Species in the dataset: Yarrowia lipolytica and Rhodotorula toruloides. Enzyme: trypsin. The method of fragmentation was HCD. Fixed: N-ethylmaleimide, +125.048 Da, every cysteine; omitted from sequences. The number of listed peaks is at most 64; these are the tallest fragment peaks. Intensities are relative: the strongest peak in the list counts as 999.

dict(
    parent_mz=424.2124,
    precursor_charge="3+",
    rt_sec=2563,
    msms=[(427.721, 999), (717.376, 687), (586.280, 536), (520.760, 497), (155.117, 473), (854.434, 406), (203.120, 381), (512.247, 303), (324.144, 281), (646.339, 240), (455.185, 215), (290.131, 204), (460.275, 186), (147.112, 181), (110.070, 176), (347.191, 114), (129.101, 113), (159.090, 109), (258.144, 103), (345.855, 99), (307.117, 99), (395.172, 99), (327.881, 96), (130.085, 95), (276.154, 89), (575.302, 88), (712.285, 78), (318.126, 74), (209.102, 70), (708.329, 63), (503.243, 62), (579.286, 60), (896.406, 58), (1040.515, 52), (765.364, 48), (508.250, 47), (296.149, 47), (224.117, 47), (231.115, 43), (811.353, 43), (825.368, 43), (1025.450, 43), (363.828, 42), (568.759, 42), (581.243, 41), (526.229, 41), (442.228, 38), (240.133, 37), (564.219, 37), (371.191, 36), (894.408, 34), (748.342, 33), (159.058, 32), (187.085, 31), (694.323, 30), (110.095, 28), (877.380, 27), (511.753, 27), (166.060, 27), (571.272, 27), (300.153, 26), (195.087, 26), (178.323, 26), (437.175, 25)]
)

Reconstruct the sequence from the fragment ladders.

For precursor m/z 424.2124 and charge 3+: neutral mass 1269.615 Da.

Series: y; read from: C-terminus; start: water plus a proton (19.018):
y1 147.112: +128.094 = K
y2 276.154: +129.042 = E
y3 347.191: +71.037 = A
y4 460.275: +113.084 = L/I
y5 575.302: +115.027 = D
y6 646.339: +71.037 = A
y7 717.376: +71.037 = A
y8 854.434: +137.058 = H
y9 1040.515: +186.081 = W
Step from the final y ion to the whole peptide (MH+): 230.11 = a gap that could be E + T, or M + V

Reading the b ions from the N-terminus, with a proton (1.007) as the start:
b2 231.115: +230.108 = a gap that could be E + T, or M + V
b(n) 811.353: +580.238 = a gap, left open

Together the steps give [gap 230.108]WHAADLAEK, with each open stretch written as its mass. L = Leu or Ile.

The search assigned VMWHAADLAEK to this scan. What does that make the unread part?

230.108: VM, 230.109 by calculation
The whole peptide comes to 1269.618 Da, against 1269.615 measured.

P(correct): 99%
Ions assigned: 147.112 y1 | 276.154 y2 | 347.191 y3 | 460.275 y4 | 575.302 y5 | 646.339 y6 | 717.376 y7 | 854.434 y8 | 427.721 y8^2 | 1040.515 y9 | 520.760 y9^2 | 586.280 y10^2 | 231.115 b2 | 811.353 b7 | 129.101 y1-H2O | 130.085 y1-NH3 | 258.144 y2-H2O | 511.753 y9-H2O^2 | 512.247 y9-NH3^2 | 203.120 a2 | 209.102 int HA | 290.131 int MW-CO | 296.149 int WH-CO | 300.153 int ADL | 318.126 int MW | 324.144 int WH | 371.191 int AADL | 455.185 int MWH | 110.070 imm. H | 159.090 imm. W